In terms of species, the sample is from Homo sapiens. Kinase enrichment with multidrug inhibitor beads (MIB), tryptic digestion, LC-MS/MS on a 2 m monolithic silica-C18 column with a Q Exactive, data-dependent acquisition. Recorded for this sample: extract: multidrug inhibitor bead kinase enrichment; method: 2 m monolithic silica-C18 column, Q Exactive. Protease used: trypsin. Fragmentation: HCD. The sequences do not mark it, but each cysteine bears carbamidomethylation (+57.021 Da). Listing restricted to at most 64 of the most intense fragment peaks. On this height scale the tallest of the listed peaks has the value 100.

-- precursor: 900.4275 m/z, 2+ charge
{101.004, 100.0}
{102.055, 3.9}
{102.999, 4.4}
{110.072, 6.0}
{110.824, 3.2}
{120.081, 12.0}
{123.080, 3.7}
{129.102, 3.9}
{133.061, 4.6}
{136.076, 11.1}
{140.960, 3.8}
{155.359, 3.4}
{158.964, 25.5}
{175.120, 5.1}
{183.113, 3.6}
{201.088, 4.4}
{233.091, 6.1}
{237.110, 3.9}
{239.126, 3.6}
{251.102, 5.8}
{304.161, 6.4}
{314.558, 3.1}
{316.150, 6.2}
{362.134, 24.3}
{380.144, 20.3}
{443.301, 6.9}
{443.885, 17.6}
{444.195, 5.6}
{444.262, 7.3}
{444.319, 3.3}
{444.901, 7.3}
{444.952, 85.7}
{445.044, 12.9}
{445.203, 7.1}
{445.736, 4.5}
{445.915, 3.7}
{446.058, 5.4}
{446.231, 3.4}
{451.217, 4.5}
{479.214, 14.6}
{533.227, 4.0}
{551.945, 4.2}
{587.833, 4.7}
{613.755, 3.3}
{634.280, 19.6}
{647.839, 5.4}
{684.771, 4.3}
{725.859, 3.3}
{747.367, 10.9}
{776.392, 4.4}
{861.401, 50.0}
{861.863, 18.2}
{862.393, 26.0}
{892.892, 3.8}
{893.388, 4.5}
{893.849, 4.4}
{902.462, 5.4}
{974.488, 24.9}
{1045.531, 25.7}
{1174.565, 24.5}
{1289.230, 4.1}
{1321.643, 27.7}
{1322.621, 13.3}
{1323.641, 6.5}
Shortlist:
  YSEVFEAINITNN[Deamidated]ER: fair, 70%
  YSEVFEAINITN[Deamidated]NER: speculative, 30%
Same sequence; the site is what is uncertain.
Organism: Homo sapiens
Observed mass: 1798.840 Da
Fragment annotation for the first candidate: 102.06 (Imm-E), 120.08 (Imm-F), 136.08 (Imm-Y), 175.12 (y1), 233.09 (b2-H2O), 251.10 (b2), 304.16 (y2), 316.15 (int SEV), 362.13 (b3-H2O), 380.14 (b3), 451.22 (a4), 479.21 (b4), 533.23 (y4), 634.28 (y5), 747.37 (y6), 861.40 (y7), 974.49 (y8), 1045.53 (y9), 1174.57 (y10), 1321.64 (y11)